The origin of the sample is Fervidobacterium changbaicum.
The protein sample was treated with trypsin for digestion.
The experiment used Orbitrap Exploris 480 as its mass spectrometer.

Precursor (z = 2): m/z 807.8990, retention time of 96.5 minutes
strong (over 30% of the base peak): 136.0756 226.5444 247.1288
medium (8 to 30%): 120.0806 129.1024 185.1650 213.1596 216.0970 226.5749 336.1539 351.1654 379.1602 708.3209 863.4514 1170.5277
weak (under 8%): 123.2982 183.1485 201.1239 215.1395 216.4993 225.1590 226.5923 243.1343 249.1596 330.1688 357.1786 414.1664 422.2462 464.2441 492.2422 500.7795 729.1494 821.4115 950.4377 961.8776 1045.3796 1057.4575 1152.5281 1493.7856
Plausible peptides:
- SGAYISEIEYGVVID | 99%
PTMs: none; Monoisotopic mass: 1613.7825 Da; Explained intensity: 35%; Source protein: M42 family peptidase (CBS1_04255, A0ABX5QRF8); Species: Fervidobacterium changbaicum; Specificity: one end was not made by the enzyme
Fragment ions: 247.1288 = y2, 216.0970 = b3, 379.1602 = b4, 492.2422 = b5, 708.3209 = b7, 821.4115 = b8, 950.4377 = b9, 1170.5277 = b11, 1152.5281 = b11-H2O, 351.1654 = a4, 136.0756 = Imm-Y